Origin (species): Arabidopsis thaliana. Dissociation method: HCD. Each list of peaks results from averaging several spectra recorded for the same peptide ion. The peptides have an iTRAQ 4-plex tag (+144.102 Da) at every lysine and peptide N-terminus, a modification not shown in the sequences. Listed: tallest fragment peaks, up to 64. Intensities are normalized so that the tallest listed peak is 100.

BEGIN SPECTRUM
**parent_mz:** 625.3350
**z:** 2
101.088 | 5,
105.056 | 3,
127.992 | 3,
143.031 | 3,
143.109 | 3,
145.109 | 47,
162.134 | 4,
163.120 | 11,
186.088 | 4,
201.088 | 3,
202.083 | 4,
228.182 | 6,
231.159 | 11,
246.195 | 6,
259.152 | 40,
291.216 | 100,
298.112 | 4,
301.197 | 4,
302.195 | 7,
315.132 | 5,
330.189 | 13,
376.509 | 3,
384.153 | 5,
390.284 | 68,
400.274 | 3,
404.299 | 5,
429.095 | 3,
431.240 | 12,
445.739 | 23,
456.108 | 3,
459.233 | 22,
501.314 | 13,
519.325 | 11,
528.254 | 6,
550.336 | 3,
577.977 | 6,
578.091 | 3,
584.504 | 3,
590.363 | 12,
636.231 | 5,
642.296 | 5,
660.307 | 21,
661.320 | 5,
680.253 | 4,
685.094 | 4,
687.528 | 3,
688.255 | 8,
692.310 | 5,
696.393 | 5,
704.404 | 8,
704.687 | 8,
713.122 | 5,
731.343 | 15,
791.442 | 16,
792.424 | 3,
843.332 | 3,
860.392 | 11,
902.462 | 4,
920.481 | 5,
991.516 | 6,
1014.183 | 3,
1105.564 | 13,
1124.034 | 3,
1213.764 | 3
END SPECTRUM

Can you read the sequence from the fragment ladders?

Taking the precursor at m/z 625.3350 with its charge of 2+, we get a neutral mass of 1248.655 Da.

y ions: C-terminus first, starting mass water plus a proton (19.018):
y1 291.216: +272.198 = K(+144.10)
y2 390.284: +99.068 = V
y3 519.325: +129.041 = E
y4 590.363: +71.038 = A
y5 704.404: +114.041 = N
y6 791.442: +87.038 = S
y7 920.481: +129.039 = E
y8 991.516: +71.035 = A
What remains between the final y ion and the whole peptide (MH+)? 258.15 = N with the terminal +144.10

We read the b series from the N-terminus, starting from a proton (1.007):
b1 259.152: +258.145 = N with the terminal +144.10
b2 330.189: +71.037 = A
b3 459.233: +129.044 = E
b5 660.307: +201.074 = perhaps N + S (order unknown)
b6 731.343: +71.036 = A
b7 860.392: +129.049 = E
The last b ion falls 371.26 short of MH+ minus water, which corresponds to perhaps K(+144.10) + V (order unknown)

With a calculated mass of 1248.655 Da, NAESNAEVK is the matched peptide.

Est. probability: 99%
What each peak is:
cleaved tag 145.109
NA internal 186.088
AE internal 201.088
SN internal 202.083
a1 231.159
b1 259.152
y1 291.216
a2 302.195
NAE internal 315.132
b2 330.189
y2 390.284
a3 431.240
b3 459.233
y3-H2O 501.314
y3 519.325
b4-H2O 528.254
y4 590.363
b5-H2O 642.296
b5 660.307
b5 M+1 661.320
y5 704.404
b6 731.343
y6 791.442
b7 860.392
y7-H2O 902.462
y7 920.481
y8 991.516